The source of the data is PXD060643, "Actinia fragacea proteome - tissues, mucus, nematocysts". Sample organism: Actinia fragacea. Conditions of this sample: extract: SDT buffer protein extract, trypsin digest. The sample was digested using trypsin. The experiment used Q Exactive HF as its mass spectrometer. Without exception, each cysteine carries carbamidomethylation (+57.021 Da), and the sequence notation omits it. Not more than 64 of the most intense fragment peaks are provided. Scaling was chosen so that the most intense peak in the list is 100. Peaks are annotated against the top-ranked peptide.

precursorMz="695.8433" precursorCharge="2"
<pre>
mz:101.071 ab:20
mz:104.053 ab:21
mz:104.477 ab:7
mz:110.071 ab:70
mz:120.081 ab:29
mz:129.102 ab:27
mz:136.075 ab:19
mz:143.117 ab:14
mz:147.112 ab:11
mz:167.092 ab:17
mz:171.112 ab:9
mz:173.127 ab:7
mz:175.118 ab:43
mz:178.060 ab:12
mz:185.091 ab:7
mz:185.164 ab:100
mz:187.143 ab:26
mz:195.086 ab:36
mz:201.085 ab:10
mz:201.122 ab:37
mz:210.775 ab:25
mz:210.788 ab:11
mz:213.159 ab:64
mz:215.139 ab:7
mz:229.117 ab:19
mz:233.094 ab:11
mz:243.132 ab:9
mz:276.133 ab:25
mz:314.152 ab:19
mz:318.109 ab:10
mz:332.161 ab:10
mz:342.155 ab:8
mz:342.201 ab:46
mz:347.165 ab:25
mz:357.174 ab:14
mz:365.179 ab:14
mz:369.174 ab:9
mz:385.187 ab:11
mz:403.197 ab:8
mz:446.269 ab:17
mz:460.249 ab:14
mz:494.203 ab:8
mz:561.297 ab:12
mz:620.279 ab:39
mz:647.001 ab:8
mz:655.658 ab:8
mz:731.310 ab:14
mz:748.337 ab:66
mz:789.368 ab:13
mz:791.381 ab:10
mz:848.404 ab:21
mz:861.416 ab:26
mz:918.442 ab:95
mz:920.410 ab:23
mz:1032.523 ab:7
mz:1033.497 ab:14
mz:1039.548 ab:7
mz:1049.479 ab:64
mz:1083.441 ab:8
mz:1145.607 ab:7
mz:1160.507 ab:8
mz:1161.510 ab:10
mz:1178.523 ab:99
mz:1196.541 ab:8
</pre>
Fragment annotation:
* 175.118 = y(1)
* 347.165 = y(3)
* 460.249 = y(4)
* 620.279 = y(5)
* 748.337 = y(6)
* 861.416 = y(7)
* 918.442 = y(8)
* 1049.479 = y(9)
* 1178.523 = y(10)
* 213.159 = b(2)
* 342.201 = b(3)
* 731.310 = y(6)-17
* 1160.507 = y(10)-18
* 185.164 = a(2)
* 143.117 = int. GI-28
* 171.112 = int. GI
* 201.122 = int. VE-28
* 229.117 = int. VE
* 318.109 = int. EMG
* 101.071 = immonium Q
* 104.053 = immonium M
* 1161.510 = y(10)-18 13C
Plausible peptides: {"LVEMGIQCLGDR": "99%"}
PTMs: only the fixed ones
Theoretical neutral mass: 1389.6745 Da
Mass error: -1.7 ppm
Cleavages seen: 9 of 11
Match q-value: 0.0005
Protein match: Uncharacterized protein LOC116288165 isoform X1 (LOC116288165, A0A6P8HDY0)
Termini: one end was not made by the enzyme
Residues whose order the peaks leave open: L1-V2, G10-D11